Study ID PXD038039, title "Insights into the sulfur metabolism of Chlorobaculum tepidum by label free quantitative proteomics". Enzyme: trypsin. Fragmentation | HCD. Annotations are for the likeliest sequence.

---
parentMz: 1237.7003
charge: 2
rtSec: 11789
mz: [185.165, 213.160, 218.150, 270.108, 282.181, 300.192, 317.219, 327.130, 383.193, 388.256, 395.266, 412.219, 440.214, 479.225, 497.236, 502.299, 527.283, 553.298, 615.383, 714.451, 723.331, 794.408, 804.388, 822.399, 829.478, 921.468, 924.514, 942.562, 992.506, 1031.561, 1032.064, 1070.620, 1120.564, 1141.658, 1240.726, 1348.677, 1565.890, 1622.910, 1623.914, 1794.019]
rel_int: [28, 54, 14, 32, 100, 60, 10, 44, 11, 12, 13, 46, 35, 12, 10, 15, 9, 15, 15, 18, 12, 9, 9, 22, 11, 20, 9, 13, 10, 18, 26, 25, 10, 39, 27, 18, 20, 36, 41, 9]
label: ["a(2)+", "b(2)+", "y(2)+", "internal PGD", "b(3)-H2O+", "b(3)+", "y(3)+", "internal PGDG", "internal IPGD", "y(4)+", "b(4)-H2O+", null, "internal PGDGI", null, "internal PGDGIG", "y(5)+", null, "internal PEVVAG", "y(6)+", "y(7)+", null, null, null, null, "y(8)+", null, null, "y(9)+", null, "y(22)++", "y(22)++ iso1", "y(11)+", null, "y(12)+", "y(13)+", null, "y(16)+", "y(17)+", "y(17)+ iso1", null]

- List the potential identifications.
  IVSIPGDGIGPEVVAGALDVLNAVAK
ID confidence: very high

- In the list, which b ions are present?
  b2 and b3.